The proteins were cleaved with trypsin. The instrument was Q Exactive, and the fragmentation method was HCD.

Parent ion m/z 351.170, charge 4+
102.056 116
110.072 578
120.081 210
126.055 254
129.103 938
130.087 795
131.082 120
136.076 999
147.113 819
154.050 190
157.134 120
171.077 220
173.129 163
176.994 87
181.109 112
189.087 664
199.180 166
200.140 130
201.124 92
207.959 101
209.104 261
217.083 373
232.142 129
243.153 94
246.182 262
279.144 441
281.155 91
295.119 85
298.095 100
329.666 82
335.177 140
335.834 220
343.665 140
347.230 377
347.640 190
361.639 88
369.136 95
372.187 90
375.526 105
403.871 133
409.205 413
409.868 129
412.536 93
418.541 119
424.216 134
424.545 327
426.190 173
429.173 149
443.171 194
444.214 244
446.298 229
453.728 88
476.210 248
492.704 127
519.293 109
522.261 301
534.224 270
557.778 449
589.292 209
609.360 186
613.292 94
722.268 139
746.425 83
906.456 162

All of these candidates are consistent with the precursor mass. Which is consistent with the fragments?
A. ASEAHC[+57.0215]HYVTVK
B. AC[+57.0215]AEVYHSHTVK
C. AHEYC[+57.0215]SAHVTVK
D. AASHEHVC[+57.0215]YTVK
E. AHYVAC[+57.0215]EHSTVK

Candidate A. Matched b and y ions stand at 12 for A, 4 for B, 6 for C, 6 for D and 5 for E.

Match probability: 0.99
Peaks accounted for: 102.056: imm E, 110.072: imm H, 129.103: y1-H2O, 130.087: y1-NH3, 131.082: a2, 136.076: imm Y, 147.113: y1, 246.182: y2, 347.230: y3, 369.136: int(AHC[+57.0215]), 372.187: y9+++, 444.214: y11+++, 446.298: y4, 453.728: y7++, 522.261: y8++, 557.778: y9++, 609.360: y5, 613.292: y10-H2O++, 746.425: y6, 906.456: y7